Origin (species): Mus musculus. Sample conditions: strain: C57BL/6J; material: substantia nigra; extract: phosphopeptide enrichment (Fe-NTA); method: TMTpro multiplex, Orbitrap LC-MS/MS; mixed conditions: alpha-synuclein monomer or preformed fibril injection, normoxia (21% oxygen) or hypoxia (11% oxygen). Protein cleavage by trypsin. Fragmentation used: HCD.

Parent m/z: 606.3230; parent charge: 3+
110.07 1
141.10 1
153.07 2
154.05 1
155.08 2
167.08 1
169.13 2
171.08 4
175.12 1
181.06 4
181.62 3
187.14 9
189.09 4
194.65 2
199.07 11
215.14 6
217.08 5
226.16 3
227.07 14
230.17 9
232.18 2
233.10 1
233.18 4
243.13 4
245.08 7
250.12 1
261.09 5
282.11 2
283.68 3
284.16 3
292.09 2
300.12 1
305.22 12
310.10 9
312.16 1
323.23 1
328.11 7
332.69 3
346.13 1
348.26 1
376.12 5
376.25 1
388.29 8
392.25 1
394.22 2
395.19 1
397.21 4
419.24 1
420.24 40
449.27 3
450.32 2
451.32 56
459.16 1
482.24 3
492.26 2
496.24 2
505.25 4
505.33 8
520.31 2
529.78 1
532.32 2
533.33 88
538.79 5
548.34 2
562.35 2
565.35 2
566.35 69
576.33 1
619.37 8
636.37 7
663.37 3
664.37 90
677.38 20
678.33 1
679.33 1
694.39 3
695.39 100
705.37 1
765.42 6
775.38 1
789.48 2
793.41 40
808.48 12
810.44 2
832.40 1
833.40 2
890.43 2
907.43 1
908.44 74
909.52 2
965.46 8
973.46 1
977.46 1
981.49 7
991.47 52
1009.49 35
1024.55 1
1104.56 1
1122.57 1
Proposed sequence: (tmtpro)-DIMEDTIEDK(tmtpro), 99%
Formula: C65[13C]14H131N13[15N]4O28S; Backbone bonds with an ion: 9 of 9; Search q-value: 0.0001; Taxon: Mus musculus; Precursor neutral mass: 1815.947 Da; Residues whose order the peaks leave open: none
Peak annotations: 451.32 y1 | 226.16 y1^2 | 566.35 y2 | 283.68 y2^2 | 695.39 y3 | 808.48 y4 | 909.52 y5 | 1024.55 y6 | 420.24 b1 | 533.33 b2 | 664.37 b3 | 793.41 b4 | 908.44 b5 | 1009.49 b6 | 1122.57 b7 | 548.34 y2-H2O | 677.38 y3-H2O | 890.43 b5-H2O | 991.47 b6-H2O | 1104.56 b7-H2O | 392.25 a1 | 505.33 a2 | 636.37 a3 | 765.42 a4 | 981.49 a6 | 187.14 internal TI-CO | 189.09 internal DT-CO | 199.07 internal DT-H2O | 215.14 internal TI | 217.08 internal DT | 227.07 internal ED-H2O | 233.10 internal ME-CO | 243.13 internal IE | 245.08 internal ED | 261.09 internal ME | 328.11 internal EDT-H2O | 346.13 internal EDT | 376.12 internal MED | 305.22 whole tag